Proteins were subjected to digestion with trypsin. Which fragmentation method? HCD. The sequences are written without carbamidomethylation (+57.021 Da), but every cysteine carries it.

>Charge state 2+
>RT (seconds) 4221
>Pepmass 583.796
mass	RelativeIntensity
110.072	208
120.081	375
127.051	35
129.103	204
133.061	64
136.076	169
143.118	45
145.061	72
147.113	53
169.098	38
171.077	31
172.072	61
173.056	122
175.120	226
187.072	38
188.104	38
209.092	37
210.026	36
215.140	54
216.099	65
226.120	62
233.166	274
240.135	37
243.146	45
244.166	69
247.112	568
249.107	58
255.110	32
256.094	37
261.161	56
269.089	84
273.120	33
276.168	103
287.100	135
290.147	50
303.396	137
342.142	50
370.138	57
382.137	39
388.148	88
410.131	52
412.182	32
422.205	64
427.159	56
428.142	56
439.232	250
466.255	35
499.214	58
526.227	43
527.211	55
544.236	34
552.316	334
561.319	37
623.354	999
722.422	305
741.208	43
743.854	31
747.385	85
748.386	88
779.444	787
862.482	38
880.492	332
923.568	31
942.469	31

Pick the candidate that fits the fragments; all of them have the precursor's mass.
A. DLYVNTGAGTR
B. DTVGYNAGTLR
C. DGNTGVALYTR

Candidate C.

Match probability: 99%
Ions assigned: 623.354 = y5 | 779.444 = y7 | 552.316 = y4 | 880.492 = y8 | 722.422 = y6 | 439.232 = y3 | 175.120 = y1 | 136.076 = imm. Y | 287.100 = b3 | 173.056 = b2 | 276.168 = y2 | 388.148 = b4 | 269.089 = b3-H2O | 145.061 = a2 | 216.099 = internal-NT | 422.205 = y3-NH3 | 172.072 = internal-GN | 370.138 = b4-H2O | 428.142 = b5-NH3 | 427.159 = b5-H2O | 527.211 = b6-NH3 | 526.227 = b6-H2O | 862.482 = y8-H2O | 188.104 = internal-NT-CO | 544.236 = b6 | 273.120 = internal-GNT | 255.110 = internal-GNT-H2O